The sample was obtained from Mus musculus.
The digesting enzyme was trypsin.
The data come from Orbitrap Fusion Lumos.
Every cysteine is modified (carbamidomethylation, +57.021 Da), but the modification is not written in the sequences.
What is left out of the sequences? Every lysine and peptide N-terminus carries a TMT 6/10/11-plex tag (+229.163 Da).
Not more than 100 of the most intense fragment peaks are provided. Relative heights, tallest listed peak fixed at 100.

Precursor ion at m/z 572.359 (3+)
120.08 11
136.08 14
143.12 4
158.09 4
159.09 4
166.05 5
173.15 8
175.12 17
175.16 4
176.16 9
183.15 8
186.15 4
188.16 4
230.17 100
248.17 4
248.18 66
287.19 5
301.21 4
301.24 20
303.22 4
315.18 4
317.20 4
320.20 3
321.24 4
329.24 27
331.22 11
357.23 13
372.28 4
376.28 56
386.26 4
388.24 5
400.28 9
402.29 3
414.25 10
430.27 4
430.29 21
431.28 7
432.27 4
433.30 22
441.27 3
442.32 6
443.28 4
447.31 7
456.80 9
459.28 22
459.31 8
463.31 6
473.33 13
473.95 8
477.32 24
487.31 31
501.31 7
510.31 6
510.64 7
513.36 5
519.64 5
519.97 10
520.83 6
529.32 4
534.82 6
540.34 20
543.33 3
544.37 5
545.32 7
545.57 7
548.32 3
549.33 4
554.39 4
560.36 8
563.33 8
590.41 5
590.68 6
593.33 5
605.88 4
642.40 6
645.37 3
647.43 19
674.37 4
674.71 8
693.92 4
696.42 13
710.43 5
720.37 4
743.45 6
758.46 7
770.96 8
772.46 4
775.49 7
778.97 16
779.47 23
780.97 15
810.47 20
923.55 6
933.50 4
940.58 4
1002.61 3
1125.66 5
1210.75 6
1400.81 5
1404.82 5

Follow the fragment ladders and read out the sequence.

The neutral mass is 1714.055 Da for the 3+ precursor at m/z 572.359.

y series | from C-terminus | start H2O + H+ (19.018):
y1 376.28: +357.26 = K(+229.16)
y2 477.32: +101.04 = T
y3 590.41: +113.09 = L/I
y4 647.43: +57.02 = G
y5 775.49: +128.06 = Q
y7 1002.61: +227.12 = a gap that could be A + R, or L/I + N, or Q + V
Mass difference, last y ion to MH+: 712.45 = a gap, left open

b ladder from the N-terminus, baseline proton = 1.007:
b1 329.24: +328.23 = V with the terminal +229.16
b2 442.32: +113.08 = L/I
b(n) 940.58: +498.26 = a gap, left open
b(n) 1125.66: +185.08 = a gap that could be A + N, or G + Q
Last b -> MH+ - H2O (whole peptide): 571.39 = a gap, left open

Joining the ladders at b 442.32 and y 1002.61: 271.14 = a gap that could be D + R

Result: VL[271.14 Da][227.12 Da]QGLTK, incomplete where a mass is shown. Leu and Ile weigh the same, so both are written L.

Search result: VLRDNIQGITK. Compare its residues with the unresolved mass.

- RD: calculated 271.128, observed 271.14
- NI: calculated 227.127, observed 227.12
Its calculated mass is 1714.051 Da, and the precursor gives 1714.055.

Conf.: 99%
Fragment matches: 230.17 -> cleaved tag | 287.19 -> y3-NH3 2+ | 301.24 -> a1 | 329.24 -> b1 | 357.23 -> b4 2+ | 376.28 -> y1 | 414.25 -> b5 2+ | 442.32 -> b2 | 459.31 -> y2-H2O | 477.32 -> y2 | 534.82 -> b7 2+ | 563.33 -> b8 2+ | 590.41 -> y3 | 647.43 -> y4 | 693.92 -> y10 2+ | 696.42 -> b4-NH3 | 758.46 -> y5-NH3 | 775.49 -> y5 | 810.47 -> b5-NH3 | 923.55 -> b6-NH3 | 940.58 -> b6 | 1002.61 -> y7 | 1125.66 -> b8